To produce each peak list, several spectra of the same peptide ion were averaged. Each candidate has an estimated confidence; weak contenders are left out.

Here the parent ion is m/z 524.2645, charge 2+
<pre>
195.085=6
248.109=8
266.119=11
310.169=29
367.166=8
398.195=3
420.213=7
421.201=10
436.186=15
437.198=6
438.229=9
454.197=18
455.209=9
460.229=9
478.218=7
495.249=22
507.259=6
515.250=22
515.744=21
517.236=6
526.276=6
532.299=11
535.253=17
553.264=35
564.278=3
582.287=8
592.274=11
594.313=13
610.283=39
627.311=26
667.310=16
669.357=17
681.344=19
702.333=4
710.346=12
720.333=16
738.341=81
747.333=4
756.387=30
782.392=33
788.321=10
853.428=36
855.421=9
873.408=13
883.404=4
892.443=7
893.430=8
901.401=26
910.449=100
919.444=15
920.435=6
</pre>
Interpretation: HGATSVGQYK, 99%
Matched intensity: 77%
Backbone bonds with an ion: 9 of 9
Stretches of unproven order: none
Peak annotations: {"b2": 195.085, "b3-H2O": 248.109, "b3": 266.119, "y2": 310.169, "b4": 367.166, "y3-H2O": 420.213, "y3-NH3": 421.201, "b5-H2O": 436.186, "y3": 438.229, "b5": 454.197, "y4-NH3": 478.218, "y4": 495.249, "prec-H2O^2": 515.250, "prec-NH3^2": 515.744, "b6-H2O": 535.253, "b6": 553.264, "a7": 582.287, "b7-H2O": 592.274, "y5": 594.313, "b7": 610.283, "y6": 681.344, "a8": 710.346, "b8-H2O": 720.333, "b8": 738.341, "y7": 782.392, "y8": 853.428, "a9": 873.408, "y9-H2O": 892.443, "y9-NH3": 893.430, "b9": 901.401, "y9": 910.449}

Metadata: The specimen is from Zea mays. For these spectra the fragmentation method was CID.